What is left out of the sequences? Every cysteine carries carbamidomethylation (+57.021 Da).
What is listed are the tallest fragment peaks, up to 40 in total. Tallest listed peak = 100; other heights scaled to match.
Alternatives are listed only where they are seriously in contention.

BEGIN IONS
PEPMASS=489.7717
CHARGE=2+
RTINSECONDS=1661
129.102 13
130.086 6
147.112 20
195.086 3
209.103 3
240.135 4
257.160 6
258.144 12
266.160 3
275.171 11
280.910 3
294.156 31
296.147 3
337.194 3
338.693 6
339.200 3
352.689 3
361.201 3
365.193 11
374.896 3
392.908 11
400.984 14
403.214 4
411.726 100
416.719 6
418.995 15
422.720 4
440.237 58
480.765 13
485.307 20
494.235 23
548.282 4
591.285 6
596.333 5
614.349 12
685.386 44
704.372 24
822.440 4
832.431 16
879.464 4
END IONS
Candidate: VGHAEPIQK
Probability correct: 0.99
Formula: C43H71N13O13 | Calculated mass: 977.5294 Da | Intensity explained: 87% | Bonds covered: 8 of 8 | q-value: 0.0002 | From protein: Small ribosomal subunit protein eS24A (rps2401, O13784)
Assignments: 129.102 a(2), 130.086 y(1)-NH3, 147.112 y(1), 195.086 internal GH, 209.103 internal HA, 257.160 y(2)-H2O, 258.144 y(2)-NH3, 266.160 a(3), 275.171 y(2), 294.156 b(3), 296.147 b(6)++, 339.200 internal PIQ, 352.689 b(7)++, 365.193 b(4), 403.214 y(7)-NH3++, 411.726 y(7)++, 416.719 b(8)++, 440.237 y(8)++, 480.765 p-H2O++, 485.307 y(4), 494.235 b(5), 591.285 b(6), 596.333 y(5)-H2O, 614.349 y(5), 685.386 y(6), 704.372 b(7), 822.440 y(7), 832.431 b(8), 879.464 y(8)

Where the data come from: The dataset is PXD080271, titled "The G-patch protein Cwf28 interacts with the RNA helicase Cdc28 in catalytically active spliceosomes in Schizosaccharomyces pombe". Origin (species): Schizosaccharomyces pombe. The sample: strain: h- cwf28-TAP::KanMX4; genotype: Cwf28 C-terminally TAP-tagged; material: tandem affinity purification eluate from cells; treatment: bait: Cwf28-TAP; medium: YE + 5S, 32 °C; extract: tandem affinity purification, tryptic digest. Protein cleavage by trypsin. Spectra from LTQ Orbitrap Elite, fragmentation method HCD.